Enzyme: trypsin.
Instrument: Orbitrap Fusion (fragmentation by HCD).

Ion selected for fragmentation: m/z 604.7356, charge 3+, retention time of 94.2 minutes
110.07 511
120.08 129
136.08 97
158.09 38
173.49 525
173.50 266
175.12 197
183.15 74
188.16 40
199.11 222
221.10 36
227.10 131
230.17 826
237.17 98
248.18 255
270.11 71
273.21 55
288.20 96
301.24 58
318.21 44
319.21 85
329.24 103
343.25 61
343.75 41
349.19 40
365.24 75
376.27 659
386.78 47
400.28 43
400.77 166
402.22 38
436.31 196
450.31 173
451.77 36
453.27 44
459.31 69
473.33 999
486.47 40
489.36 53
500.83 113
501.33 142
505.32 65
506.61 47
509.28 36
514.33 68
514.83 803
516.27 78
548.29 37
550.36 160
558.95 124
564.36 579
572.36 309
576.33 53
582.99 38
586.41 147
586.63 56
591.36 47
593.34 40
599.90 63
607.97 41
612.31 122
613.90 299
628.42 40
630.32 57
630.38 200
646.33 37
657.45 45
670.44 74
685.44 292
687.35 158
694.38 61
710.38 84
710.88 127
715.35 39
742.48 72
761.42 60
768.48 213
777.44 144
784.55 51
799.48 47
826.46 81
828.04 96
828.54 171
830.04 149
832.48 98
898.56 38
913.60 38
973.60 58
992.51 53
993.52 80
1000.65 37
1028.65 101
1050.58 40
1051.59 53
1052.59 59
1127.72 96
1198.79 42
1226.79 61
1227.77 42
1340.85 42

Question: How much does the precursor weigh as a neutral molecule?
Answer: 1811.185 Da, the result of (m/z minus 1.00728) times 3.

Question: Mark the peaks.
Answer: 230.17 whole tag, 237.17 y2(2+), 301.24 a1, 329.24 b1, 343.75 b2(2+), 376.27 y1, 400.77 b4(2+), 450.31 b5(2+), 473.33 y2, 514.83 b6(2+), 564.36 b7(2+), 586.41 y3, 613.90 b8(2+), 670.44 b9(2+), 742.48 y10(2+), 784.55 y5, 913.60 y6, 1028.65 b6, 1127.72 b7, 1198.79 a8, 1226.79 b8

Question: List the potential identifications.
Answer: {"[TMT6plex]-VK[TMT6plex]GGVEVVLPK[TMT6plex]": "99%"}